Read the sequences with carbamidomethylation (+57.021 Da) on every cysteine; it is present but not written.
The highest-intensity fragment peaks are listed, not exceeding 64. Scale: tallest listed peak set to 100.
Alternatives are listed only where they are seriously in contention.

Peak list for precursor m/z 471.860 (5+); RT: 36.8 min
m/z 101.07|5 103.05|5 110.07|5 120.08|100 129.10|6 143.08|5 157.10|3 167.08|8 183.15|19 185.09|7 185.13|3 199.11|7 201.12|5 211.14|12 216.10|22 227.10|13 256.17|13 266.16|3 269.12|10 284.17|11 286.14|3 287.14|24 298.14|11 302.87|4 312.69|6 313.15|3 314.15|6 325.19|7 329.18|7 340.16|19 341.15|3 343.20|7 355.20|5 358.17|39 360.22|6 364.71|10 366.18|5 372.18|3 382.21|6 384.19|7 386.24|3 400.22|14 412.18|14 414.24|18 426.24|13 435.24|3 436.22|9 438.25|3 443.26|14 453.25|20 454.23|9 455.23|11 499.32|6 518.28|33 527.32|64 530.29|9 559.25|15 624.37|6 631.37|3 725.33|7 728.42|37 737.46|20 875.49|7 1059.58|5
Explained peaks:
y2 284.17
y4 518.28
y5 631.37
y6 728.42
y6^2 364.71
y7 875.49
y7^2 438.25
y9 1059.58
y9^2 530.29
b4 414.24
b5 527.32
b6 624.37
b6^2 312.69
b7 737.46
y1-H2O 129.10
y2-H2O 266.16
b3-NH3 298.14
b4-NH3^2 199.11
b7-H2O^2 360.22
a4 386.24
a5 499.32
internal PS-CO 157.10
internal PS-H2O 167.08
internal LP-CO 183.15
internal PS 185.09
internal LP 211.14
internal PE 227.10
internal GEV 286.14
internal PHH 372.18
internal PEAN 412.18
internal PEANF 559.25
imm H 110.07
imm F 120.08
Candidates: {"KGEVLPLPEANFPSFPLPHHK with an M+1 precursor": "favoured, 80%", "KGEVLPLPEAN(+0.98)FPSFPLPHHK": "outside chance, 10%"}
The 1 Da shift has two readings: isotope or deamidation.
Protein: Histidine-rich glycoprotein (HRG, P04196)
Residues: 466-486
Taxon: Homo sapiens
Precursor neutral mass: 2354.264 Da (M+1 peak)

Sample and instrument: The sample was obtained from Homo sapiens. The sample: material: blood plasma; clinical group: obesity; extract: undepleted plasma digest. Cleavage enzyme: trypsin. Fragmentation used: HCD.